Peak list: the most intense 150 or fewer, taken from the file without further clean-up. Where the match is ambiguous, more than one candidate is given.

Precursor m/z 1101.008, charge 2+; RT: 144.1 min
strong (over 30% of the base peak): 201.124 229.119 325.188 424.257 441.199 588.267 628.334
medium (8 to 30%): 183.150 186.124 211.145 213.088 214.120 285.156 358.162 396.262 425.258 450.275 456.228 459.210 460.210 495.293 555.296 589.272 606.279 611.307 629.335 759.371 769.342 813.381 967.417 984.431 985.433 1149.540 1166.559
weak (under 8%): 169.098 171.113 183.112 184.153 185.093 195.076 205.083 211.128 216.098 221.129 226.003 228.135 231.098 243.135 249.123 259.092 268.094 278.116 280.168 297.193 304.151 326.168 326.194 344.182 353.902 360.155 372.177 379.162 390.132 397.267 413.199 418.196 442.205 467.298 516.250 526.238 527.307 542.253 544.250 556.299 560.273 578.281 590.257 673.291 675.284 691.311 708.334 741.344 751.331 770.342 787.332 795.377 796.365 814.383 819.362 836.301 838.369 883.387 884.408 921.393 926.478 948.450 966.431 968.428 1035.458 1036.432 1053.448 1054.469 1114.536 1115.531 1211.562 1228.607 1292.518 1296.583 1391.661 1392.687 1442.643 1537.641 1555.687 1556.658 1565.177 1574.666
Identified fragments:
y2: 205.08
y3: 304.15
y4: 418.20
y6: 628.33
y7: 759.37
b2: 229.12
b3: 358.16
b4: 459.21
b5: 606.28
b6: 769.34
b7: 883.39
b8: 984.43
b12: 1442.64
y6-NH3: 611.31
b4-H2O: 441.20
b5-H2O: 588.27
b6-H2O: 751.33
b8-H2O: 966.43
b8-NH3: 967.42
b9-H2O: 1053.45
b13-NH3: 1556.66
a2: 201.12
a5: 578.28
a6: 741.34
VA internal: 171.11
PL-CO internal: 183.15
NV-CO internal: 186.12
PL internal: 211.15
ET-H2O internal: 213.09
NV internal: 214.12
NT internal: 216.10
TF-CO internal: 221.13
LN internal: 228.14
ET internal: 231.10
IE internal: 243.14
TF internal: 249.12
EE internal: 259.09
YN internal: 278.12
NVA internal: 285.16
PLN internal: 325.19
IET internal: 344.18
IEE internal: 372.18
YNT internal: 379.16
EEM internal: 390.13
PLNV internal: 424.26
MPLN internal: 456.23
PLNVA internal: 495.29
PL-CO internal 13C: 184.15
PLN internal 13C: 326.19
PLNV internal 13C: 425.26
b4-H2O 13C: 442.21
b4 13C: 460.21
b5-H2O 13C: 589.27
y6 13C: 629.34
b6 13C: 770.34
b8-NH3 13C: 968.43
b8 13C: 985.43
Assignment: DIETFYNTSIEEMPLNVAD
Est. probability: 99%
Mods: none | Molecular formula: C96H145N21O36S | Calculated monoisotopic mass: 2199.9882 Da | Intensity explained: 76% | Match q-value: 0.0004 | Protein: Eukaryotic initiation factor 4A-I (Eif4a1, P60843) | Protein positions: 386-404 | Taxon: Mus musculus

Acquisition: Sampled organism(s): Mus musculus. Sample details: strain: EL4; tumor type: T cell lymphoma; extract: membrane-enriched fraction. Digestion protease: trypsin. Mass spectrometer Q Exactive, fragmentation HCD.